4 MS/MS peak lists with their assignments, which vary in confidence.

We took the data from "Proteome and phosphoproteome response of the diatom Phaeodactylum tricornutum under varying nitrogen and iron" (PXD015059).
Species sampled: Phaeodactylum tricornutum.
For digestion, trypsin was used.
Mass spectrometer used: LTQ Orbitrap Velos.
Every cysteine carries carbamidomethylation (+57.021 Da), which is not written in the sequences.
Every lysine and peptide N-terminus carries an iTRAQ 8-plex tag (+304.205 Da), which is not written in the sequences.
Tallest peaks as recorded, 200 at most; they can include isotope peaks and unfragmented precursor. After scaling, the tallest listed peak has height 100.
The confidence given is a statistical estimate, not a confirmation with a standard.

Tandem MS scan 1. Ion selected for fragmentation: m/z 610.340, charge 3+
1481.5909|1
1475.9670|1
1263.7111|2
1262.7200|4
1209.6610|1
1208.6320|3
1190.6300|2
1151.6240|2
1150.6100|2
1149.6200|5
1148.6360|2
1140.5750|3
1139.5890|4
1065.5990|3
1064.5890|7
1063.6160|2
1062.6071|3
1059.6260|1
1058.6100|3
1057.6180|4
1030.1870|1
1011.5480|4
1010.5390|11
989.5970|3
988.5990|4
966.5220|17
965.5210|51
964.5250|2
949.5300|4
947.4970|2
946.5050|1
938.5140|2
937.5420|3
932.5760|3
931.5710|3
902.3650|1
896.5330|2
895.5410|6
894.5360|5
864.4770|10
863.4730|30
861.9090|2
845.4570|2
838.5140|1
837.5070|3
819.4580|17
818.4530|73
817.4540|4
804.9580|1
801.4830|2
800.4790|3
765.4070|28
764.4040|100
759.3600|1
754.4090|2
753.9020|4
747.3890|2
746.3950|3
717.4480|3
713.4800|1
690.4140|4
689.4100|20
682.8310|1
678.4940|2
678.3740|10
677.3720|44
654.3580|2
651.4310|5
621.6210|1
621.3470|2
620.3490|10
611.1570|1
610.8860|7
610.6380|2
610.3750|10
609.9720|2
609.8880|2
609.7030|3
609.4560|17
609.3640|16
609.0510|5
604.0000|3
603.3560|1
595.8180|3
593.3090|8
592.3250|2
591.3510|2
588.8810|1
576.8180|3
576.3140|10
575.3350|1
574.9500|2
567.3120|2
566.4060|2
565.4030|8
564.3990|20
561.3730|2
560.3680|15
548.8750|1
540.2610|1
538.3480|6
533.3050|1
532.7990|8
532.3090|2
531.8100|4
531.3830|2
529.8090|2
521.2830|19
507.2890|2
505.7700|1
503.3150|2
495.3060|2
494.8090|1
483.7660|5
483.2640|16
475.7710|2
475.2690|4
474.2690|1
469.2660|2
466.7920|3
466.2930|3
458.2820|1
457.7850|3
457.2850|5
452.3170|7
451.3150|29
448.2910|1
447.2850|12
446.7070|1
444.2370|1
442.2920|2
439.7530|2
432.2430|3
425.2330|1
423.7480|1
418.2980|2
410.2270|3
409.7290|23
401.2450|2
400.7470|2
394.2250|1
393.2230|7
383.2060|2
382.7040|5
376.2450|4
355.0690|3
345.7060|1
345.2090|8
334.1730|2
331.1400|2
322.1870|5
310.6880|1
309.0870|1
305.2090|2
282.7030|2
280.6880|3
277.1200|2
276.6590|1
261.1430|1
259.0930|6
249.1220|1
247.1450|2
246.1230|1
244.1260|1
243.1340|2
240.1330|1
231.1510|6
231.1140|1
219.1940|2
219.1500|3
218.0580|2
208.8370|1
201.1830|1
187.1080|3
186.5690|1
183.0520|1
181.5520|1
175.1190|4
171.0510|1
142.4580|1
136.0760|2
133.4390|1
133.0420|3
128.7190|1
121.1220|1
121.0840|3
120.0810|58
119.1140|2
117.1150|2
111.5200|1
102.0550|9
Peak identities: 175.1190 y1; 322.1870 y2; 393.2230 y3; 521.2830 y4; 261.1430 y4++; 620.3490 y5; 677.3720 y6; 764.4040 y7; 382.7040 y7++; 863.4730 y8; 432.2430 y8++; 1010.5390 y9; 505.7700 y9++; 1139.5890 y10; 376.2450 b1; 447.2850 b2; 560.3680 b3; 689.4100 b4; 818.4530 b5; 965.5210 b6; 1064.5890 b7; 1151.6240 b8; 1208.6320 b9; 746.3950 y7-H2O; 845.4570 y8-H2O; 947.4970 b6-H2O; 1190.6300 b9-H2O; 604.0000 parent-H2O+++; 187.1080 internal VS; 219.1500 internal FV-CO; 243.1340 internal LE; 244.1260 internal VSG; 247.1450 internal FV; 259.0930 internal EE; 334.1730 internal FVS; 102.0550 E immonium; 305.2090 cleaved tag; 117.1150 tag reporter; 119.1140 tag reporter; 121.1220 tag reporter; 383.2060 y7++ isotope; 394.2250 y3 isotope; 448.2910 b2 isotope; 561.3730 b3 isotope; 621.3470 y5 isotope; 678.3740 y6 isotope; 690.4140 b4 isotope; 765.4070 y7 isotope; 819.4580 b5 isotope; 864.4770 y8 isotope; 966.5220 b6 isotope; 1011.5480 y9 isotope; 1065.5990 b7 isotope
Putative IDs:
- AALEEFVSGVQAFR at M+1 - near certain
Modified residues: only the fixed ones; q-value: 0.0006; Organism: Phaeodactylum tricornutum

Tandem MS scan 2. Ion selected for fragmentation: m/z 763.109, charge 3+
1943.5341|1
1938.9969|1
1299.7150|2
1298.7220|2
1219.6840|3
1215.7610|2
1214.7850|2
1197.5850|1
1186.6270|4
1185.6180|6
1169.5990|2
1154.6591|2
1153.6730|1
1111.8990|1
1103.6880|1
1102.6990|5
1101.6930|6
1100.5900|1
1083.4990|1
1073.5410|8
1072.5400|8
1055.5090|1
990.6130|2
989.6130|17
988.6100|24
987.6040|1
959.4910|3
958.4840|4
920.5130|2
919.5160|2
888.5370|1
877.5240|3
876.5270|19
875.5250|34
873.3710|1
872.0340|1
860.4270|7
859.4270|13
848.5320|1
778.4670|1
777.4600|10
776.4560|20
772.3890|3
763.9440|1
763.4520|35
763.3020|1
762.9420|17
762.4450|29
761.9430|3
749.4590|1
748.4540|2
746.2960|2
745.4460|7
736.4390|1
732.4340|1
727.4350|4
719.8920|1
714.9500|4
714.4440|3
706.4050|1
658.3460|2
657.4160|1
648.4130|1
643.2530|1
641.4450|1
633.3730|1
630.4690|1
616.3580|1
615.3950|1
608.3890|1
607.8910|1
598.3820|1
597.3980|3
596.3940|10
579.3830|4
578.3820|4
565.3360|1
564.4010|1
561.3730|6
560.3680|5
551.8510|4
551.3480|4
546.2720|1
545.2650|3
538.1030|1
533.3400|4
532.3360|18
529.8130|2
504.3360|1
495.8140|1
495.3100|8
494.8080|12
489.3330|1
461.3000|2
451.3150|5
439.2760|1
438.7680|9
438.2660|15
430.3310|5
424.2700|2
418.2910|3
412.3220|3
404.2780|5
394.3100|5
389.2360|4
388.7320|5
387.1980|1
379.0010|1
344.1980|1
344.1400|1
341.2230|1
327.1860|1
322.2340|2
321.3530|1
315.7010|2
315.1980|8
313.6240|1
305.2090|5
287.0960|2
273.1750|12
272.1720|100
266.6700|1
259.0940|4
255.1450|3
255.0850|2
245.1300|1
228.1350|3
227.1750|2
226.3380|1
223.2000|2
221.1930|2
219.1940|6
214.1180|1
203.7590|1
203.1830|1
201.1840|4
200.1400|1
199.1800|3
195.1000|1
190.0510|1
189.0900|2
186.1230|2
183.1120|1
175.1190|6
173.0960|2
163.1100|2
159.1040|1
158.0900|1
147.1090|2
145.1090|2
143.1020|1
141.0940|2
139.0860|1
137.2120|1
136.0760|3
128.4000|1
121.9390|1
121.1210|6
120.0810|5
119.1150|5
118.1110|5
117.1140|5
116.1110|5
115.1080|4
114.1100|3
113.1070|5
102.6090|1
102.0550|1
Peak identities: 175.1190 y1; 272.1720 y2; 387.1980 y3; 545.2650 y5; 658.3460 y6; 772.3890 y7; 859.4270 y8; 958.4840 y9; 1072.5400 y10; 1185.6180 y11; 1298.7220 y12; 706.4050 y13++; 404.2780 b1; 461.3000 b2; 532.3360 b3; 776.4560 b5; 875.5250 b6; 988.6100 b7; 1101.6930 b8; 1214.7850 b9; 158.0900 y1-NH3; 255.1450 y2-NH3; 1055.5090 y10-NH3; 504.3360 a3; 186.1230 internal NV-CO; 199.1800 internal LL-CO; 200.1400 internal LN-CO; 214.1180 internal NV; 227.1750 internal LL; 228.1350 internal LN; 344.1980 internal PFV; 305.2090 cleaved tag; 113.1070 tag reporter; 114.1100 tag reporter; 115.1080 tag reporter; 116.1110 tag reporter; 117.1140 tag reporter; 118.1110 tag reporter; 119.1150 tag reporter; 121.1210 tag reporter; 273.1750 y2 isotope; 533.3400 b3 isotope; 546.2720 y5 isotope; 777.4600 b5 isotope; 778.4670 b5 2nd isotope; 860.4270 y8 isotope; 876.5270 b6 isotope; 877.5240 b6 2nd isotope; 959.4910 y9 isotope; 989.6130 b7 isotope; 990.6130 b7 2nd isotope; 1073.5410 y10 isotope; 1102.6990 b8 isotope; 1186.6270 y11 isotope; 1299.7150 y12 isotope
Putative IDs:
- VGAPFVLLLNVSNLSADPR at M+1 - near certain
Modified residues: only the fixed ones; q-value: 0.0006; Organism: Phaeodactylum tricornutum

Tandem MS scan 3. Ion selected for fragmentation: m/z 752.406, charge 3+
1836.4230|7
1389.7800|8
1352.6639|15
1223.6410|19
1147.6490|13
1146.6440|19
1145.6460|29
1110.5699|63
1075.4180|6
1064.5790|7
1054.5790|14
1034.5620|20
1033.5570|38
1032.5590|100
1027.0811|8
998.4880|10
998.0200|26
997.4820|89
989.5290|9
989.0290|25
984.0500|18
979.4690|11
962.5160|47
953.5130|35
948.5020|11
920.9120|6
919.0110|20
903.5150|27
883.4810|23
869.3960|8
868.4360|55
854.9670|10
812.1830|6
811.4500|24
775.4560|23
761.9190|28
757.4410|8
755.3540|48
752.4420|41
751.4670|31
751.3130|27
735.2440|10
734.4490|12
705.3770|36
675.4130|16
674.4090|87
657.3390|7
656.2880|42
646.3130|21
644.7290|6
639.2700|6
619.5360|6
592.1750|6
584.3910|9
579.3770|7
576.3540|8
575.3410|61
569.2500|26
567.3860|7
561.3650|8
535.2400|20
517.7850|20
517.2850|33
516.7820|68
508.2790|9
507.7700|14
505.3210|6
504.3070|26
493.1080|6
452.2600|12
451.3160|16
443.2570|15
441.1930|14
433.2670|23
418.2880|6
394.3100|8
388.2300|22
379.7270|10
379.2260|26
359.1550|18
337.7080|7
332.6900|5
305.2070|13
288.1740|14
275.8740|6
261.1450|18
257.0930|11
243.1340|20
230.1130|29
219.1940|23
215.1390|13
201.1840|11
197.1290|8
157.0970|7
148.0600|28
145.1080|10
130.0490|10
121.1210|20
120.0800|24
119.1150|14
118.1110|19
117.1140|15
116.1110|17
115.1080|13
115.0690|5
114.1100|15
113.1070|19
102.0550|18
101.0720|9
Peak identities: no assignments
Putative IDs: none found

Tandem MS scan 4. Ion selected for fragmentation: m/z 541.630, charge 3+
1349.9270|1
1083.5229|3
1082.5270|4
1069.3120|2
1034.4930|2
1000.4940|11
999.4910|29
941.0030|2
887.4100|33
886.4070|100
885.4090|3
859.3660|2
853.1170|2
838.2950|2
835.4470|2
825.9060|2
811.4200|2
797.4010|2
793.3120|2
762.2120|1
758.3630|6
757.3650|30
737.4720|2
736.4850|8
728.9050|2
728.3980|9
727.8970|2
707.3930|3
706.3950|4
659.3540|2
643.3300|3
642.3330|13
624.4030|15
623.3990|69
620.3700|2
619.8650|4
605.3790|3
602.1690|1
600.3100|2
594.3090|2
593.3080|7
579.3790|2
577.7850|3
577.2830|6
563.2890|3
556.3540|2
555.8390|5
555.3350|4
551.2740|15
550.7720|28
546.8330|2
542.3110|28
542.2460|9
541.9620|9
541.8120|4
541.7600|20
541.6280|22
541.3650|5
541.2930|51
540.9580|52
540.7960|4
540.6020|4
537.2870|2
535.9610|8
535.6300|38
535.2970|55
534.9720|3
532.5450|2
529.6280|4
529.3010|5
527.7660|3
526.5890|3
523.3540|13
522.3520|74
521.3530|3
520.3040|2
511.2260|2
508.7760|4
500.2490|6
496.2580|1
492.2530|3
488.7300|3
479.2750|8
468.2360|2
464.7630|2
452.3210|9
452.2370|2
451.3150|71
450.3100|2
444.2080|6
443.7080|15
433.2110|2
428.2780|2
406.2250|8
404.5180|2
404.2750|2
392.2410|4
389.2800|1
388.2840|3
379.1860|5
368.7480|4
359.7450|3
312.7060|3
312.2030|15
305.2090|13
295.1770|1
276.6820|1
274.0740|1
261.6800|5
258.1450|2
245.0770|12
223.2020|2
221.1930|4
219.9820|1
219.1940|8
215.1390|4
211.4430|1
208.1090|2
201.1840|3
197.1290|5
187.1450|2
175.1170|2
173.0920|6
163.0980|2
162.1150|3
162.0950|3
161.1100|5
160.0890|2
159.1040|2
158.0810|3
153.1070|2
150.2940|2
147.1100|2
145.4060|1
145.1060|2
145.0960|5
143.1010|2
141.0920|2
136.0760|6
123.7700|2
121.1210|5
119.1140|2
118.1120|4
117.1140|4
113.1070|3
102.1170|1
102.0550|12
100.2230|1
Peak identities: 451.3150 y1; 522.3520 y2; 261.6800 y2++; 623.3990 y3; 312.2030 y3++; 736.4850 y4; 368.7480 y4++; 392.2410 b1; 479.2750 b2; 642.3330 b3; 757.3650 b4; 886.4070 b5; 999.4910 b6; 359.7450 y4-H2O++; 1082.5270 b7-H2O; 535.2970 parent-H2O+++; 145.0960 internal TA-CO; 173.0920 internal TA; 187.1450 internal LT-CO; 197.1290 internal LT-H2O; 215.1390 internal LT; 245.0770 internal DE; 102.0550 E immonium; 136.0760 Y immonium; 305.2090 cleaved tag; 113.1070 tag reporter; 117.1140 tag reporter; 118.1120 tag reporter; 119.1140 tag reporter; 121.1210 tag reporter; 312.7060 y3++ isotope; 452.3210 y1 isotope; 523.3540 y2 isotope; 535.6300 parent-H2O+++ isotope; 535.9610 parent-H2O+++ 2nd isotope; 624.4030 y3 isotope; 758.3630 b4 isotope; 887.4100 b5 isotope; 1000.4940 b6 isotope; 1083.5229 b7-H2O isotope
Putative IDs:
- SSYDELTAK at M+1 - near certain
Modified residues: only the fixed ones; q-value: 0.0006; Organism: Phaeodactylum tricornutum